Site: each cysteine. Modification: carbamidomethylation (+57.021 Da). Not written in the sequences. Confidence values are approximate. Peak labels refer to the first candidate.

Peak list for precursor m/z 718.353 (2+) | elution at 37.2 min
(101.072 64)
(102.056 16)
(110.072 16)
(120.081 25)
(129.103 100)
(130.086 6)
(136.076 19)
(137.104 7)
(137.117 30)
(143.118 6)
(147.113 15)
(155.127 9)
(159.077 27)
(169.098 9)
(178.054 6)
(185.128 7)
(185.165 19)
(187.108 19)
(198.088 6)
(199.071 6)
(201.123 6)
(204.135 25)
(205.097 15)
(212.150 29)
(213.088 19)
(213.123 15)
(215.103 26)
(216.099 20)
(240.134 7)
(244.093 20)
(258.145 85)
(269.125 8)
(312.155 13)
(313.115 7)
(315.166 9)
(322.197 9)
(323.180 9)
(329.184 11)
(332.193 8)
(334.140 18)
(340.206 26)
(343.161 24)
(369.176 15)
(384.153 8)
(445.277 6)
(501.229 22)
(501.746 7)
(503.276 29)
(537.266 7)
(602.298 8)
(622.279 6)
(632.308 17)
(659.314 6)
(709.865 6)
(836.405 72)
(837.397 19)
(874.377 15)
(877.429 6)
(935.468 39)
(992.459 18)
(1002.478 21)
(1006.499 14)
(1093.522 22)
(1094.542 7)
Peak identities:
* 258.15 = internal-SAV
* 836.41 = y7
* 101.07 = Imm-Q
* 935.47 = y8
* 137.12 = y1-H2O
* 503.28 = y4
* 212.15 = y2
* 215.10 = b2
* 340.21 = y3
* 120.08 = Imm-F
* 343.16 = b3
* 501.23 = b5
* 1093.52 = y10
* 187.11 = a2
* 136.08 = Imm-Y
* 334.14 = internal-GFE
* 632.31 = y5
* 102.06 = Imm-E
* 1006.50 = y9
* 323.18 = y3-NH3
* 322.20 = y3-H2O
* 315.17 = a3
* 155.13 = y1
* 602.30 = y11-H2O++
* 240.13 = internal-SAV-H2O
Peptide candidates:
  VDQSAVGFEYQGK(+8.01) [99%]
Chemical formula: C57[13C]6H94N14[15N]2O22; Bond coverage: 10 of 12; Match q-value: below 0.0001; Protein match: Src substrate cortactin (CTTN, Q14247); Residues: 132-144

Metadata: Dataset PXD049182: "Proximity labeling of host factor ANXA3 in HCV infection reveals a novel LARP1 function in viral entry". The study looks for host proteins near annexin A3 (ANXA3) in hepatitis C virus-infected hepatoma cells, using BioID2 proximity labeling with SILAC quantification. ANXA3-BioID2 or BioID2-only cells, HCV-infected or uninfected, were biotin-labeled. Sample conditions: organism: Homo sapiens; hepatitis C virus; strain: Huh7.5; material: cell lysate streptavidin pull-down; extract: biotinylated proteins, streptavidin enrichment, in-gel trypsin digest. The protein sample was treated with trypsin for digestion. Instrument: Q Exactive; fragmentation: HCD.